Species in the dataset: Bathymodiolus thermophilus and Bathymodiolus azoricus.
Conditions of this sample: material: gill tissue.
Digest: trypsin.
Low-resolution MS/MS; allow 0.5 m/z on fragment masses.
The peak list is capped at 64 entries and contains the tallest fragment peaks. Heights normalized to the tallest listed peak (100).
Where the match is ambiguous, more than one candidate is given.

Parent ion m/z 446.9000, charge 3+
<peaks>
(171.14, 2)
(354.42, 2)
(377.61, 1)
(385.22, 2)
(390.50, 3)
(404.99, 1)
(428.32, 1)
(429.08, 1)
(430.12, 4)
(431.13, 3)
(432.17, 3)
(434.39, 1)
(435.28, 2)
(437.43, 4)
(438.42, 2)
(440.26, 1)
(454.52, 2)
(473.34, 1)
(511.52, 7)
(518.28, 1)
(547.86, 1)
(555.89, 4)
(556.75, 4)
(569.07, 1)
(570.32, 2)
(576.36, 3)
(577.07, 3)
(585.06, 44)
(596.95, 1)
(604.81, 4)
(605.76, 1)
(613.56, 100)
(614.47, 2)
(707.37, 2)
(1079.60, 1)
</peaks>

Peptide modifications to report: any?
No modifications to list.

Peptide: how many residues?
Length: 11 residues.

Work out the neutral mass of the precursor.
It is 1337.678 Da, since (m/z − 1.00728) × 3 gives that value.

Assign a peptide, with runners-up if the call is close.
IGFNSIHFFEK (0.99)

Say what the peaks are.
613.56 y10++, 585.06 y9++, 511.52 y8++, 390.50 y9+++, 707.37 y5

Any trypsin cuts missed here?
It has none.

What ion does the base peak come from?
It is y10++ at m/z 613.56: the last 10 residues (GFNSIHFFEK), charge 2+.

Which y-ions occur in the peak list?
y5, y8, y9 and y10.

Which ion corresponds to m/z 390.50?
For m/z 390.50, the assignment is y9+++: the last 9 residues (FNSIHFFEK), charge 3+.